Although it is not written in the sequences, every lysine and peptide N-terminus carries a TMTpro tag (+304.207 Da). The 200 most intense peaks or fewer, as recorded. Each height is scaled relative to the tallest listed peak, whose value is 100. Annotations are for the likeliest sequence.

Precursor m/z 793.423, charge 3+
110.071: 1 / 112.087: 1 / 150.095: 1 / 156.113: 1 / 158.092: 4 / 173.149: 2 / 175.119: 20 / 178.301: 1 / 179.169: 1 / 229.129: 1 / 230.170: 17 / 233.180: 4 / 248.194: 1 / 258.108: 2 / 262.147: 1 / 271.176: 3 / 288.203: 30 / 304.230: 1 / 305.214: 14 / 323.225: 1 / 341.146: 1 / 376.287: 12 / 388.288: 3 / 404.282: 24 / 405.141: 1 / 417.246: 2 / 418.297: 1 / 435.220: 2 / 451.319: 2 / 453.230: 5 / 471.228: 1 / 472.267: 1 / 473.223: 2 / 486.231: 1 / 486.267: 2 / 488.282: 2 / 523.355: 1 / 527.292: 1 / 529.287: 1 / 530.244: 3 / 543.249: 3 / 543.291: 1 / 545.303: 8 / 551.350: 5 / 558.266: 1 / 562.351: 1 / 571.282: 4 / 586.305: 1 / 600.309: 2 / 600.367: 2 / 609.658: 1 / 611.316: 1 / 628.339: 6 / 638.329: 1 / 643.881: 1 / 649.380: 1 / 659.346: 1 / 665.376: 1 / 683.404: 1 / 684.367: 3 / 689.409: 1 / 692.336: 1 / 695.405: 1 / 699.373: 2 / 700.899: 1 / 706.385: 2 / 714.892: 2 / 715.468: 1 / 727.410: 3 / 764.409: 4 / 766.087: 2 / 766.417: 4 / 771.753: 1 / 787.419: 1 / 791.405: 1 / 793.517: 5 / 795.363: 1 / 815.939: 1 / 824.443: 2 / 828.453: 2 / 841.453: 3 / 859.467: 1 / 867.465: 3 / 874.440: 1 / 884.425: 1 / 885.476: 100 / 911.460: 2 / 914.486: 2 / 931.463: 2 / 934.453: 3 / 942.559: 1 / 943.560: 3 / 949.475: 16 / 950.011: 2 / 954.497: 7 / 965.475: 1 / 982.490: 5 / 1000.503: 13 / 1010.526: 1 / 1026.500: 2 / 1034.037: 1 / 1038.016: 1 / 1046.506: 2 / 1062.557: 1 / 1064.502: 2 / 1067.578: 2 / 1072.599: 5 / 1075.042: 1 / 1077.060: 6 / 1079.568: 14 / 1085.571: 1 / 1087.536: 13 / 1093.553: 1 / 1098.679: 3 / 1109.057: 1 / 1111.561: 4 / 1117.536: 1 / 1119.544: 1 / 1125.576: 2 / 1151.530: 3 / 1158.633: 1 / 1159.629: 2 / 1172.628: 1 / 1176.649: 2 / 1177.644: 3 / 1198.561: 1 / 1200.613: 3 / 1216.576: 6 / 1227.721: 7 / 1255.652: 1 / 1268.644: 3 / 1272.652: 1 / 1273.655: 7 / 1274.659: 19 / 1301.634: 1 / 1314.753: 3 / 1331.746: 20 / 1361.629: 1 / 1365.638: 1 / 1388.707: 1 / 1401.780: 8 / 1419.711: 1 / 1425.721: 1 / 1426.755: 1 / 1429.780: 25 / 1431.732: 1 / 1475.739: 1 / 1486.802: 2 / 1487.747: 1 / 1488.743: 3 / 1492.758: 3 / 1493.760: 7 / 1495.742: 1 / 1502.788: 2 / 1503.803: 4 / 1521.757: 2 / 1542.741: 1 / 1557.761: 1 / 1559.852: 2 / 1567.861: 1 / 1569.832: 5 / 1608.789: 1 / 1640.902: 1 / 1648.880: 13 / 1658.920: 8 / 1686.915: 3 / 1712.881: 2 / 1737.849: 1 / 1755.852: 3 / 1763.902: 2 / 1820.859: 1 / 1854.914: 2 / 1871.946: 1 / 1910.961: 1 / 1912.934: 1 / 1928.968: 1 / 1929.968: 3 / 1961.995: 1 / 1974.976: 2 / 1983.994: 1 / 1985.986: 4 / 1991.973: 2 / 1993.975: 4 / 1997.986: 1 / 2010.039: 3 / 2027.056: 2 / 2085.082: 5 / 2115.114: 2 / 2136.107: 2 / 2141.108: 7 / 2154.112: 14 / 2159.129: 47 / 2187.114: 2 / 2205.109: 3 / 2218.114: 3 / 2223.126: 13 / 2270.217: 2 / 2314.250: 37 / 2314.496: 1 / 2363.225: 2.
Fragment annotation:
mz,ion
175.119,y1 +R
288.203,y2 +L
417.246,y3 +E
488.282,y4 +A
545.303,y5 +G
692.336,y6 +M(ox)
791.405,y7 +V
949.475,y9 +GT
1064.502,y10 +N(deam)
1151.530,y11 +S
1712.881,y13 +KE
1974.976,y15 +FD
404.282,b1 +V
551.350,b2 +F
1098.679,b4 +DK
1227.721,b5 +E
1314.753,b6 +S
1429.780,b7 +N(deam)
1486.802,b8 +G
1686.915,b10 +TV
1961.995,b13 +M(ox)GA
158.092,y1-NH3
271.176,y2-NH3
527.292,y5-H2O
628.339,y6-CH4SO
727.410,y7-CH4SO
828.453,y8-CH4SO
874.440,y8-H2O
885.476,y9-CH4SO
931.463,y9-H2O
1000.503,y10-CH4SO
1087.536,y11-CH4SO
1216.576,y12-CH4SO
1648.880,y13-CH4SO
1763.902,y14-CH4SO
706.385,b7-H2O²⁺
1569.832,b9-H2O
2027.056,b14-CH4SO
2187.114,b15-NH3
376.287,a1
523.355,a2
1401.780,a7
1658.920,a10
787.419,prec-H2O³⁺
258.108,internal-GAE
405.141,internal-M(ox)GAE
649.380,internal-KES
695.405,internal-FDK
764.409,internal-DKES
824.443,internal-FDKE
112.087,imm(R-NH3)
305.214,tag ion
Top hit: VFDKESN(deam)GTVM(ox)GAELR
Estimated probability: 99%
Molecular formula: C90[13C]14H170N22[15N]4O34S
Calculated monoisotopic mass: 2377.2445 Da
Intensity explained: 47%
Cleavages seen: 15 of 15
Protein: Myosin light chain 4 (Myl4, P09541)

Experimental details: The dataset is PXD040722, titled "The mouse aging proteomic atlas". Sample organism: Mus musculus. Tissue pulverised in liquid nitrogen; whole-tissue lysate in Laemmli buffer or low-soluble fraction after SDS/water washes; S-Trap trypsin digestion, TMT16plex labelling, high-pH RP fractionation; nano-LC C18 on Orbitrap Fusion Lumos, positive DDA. Experimental condition: strain: C57BL/6J; genotype: wild type; mixed in run: ages 6, 15, 24 and 30 months. Proteins were subjected to digestion with trypsin. Acquired on Orbitrap Fusion Lumos.